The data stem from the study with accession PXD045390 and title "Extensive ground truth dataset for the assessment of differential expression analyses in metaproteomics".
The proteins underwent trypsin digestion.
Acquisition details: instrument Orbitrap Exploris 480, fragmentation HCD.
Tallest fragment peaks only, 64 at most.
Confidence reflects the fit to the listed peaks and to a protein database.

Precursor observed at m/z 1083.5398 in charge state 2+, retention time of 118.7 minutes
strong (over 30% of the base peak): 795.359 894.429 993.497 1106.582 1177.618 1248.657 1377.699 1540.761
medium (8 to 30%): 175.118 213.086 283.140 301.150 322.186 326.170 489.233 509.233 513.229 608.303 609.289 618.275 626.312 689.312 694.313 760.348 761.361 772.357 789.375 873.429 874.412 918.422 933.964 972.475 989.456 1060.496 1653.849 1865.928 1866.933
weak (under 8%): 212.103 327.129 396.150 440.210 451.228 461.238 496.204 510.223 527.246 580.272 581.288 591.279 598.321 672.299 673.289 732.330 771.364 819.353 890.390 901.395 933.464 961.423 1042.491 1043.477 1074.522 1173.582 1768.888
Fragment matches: y1 +R at 175.118, y2 +F at 322.186, y3 +E at 451.228, y4 +E at 580.272, y5 +N at 694.313, y6 +T at 795.359, y7 +V at 894.429, y8 +V at 993.497, y9 +I at 1106.582, y10 +A at 1177.618, y11 +A at 1248.657, y12 +E at 1377.699, y13 +Y at 1540.761, y14 +L at 1653.849, y16 +PD at 1865.928, y16++ at 933.464, b3 +VSN at 301.150, b5 +PD at 513.229, b6 +L at 626.312, b7 +Y at 789.375, b8 +E at 918.422, b9 +A at 989.456, b10 +A at 1060.496, b11 +I at 1173.582, b3-H2O at 283.140, b5-NH3 at 496.204, b6-H2O at 608.303, b6-NH3 at 609.289, b7-H2O at 771.364, b7-NH3 at 772.357, b8-NH3 at 901.395, b10-H2O at 1042.491, a6 at 598.321, prec-H2O++ at 1074.522, int. NP at 212.103, int. PD at 213.086, int. PDL at 326.170, int. NPD at 327.129, int. NPDL at 440.210, int. PDLY at 489.233, int. PDLYE at 618.275, int. PDLYEA at 689.312, y16++ 13C at 933.964, y16 13C at 1866.933
Candidate peptides: {"VSNPDLYEAAIVVTNEEFR": "near certain"}
Formula: C96H148N24O33 | Monoisotopic mass: 2165.0641 Da | Precursor mass error: +0.5 ppm | Bonds covered: 15 of 18 | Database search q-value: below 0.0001 | Residues the ladder does not order: V1-N3, P4-D5